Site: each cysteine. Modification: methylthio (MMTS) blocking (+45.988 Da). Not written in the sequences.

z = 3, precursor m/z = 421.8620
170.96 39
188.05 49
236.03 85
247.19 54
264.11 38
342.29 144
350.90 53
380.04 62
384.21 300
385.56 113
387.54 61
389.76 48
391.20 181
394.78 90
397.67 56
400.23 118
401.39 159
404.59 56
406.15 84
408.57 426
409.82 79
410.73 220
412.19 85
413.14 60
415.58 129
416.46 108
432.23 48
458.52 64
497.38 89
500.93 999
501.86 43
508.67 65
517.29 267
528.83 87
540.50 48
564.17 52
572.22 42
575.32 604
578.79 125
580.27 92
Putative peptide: NCGKDQFHIR
Posterior probability: 0.95
Other candidates: none
Molecular formula: C52H82N18O15S2
Calculated monoisotopic mass: 1262.5648 Da
Precursor mass error: -0.5 ppm
Backbone bonds with an ion: 5 of 9
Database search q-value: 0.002
Protein match: Large ribosomal subunit protein uL16 (BEMITA_LOCUS2339, A0A9P0A2R8)
Location: 79-88
Taxon: Bemisia tabaci
Residues the ladder does not order: G3-K4, F7-R10
Fragment annotation: 236.03 [a2], 264.11 [b2], 350.90 [y5++], 384.21 [y9+++], 408.57 [y6++], 432.23 [b4-NH3], 500.93 [y8++], 564.17 [b5], 572.22 [y4], 575.32 [y9++]

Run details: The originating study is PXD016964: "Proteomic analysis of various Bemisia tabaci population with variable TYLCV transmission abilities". Sample species: Bemisia tabaci. The sample: material: whole adult insects; medium: cotton seedlings. The enzyme used for digestion was trypsin. For these measurements the instrument was LTQ Orbitrap Velos. The fragment scans are low resolution (about ±0.5 m/z).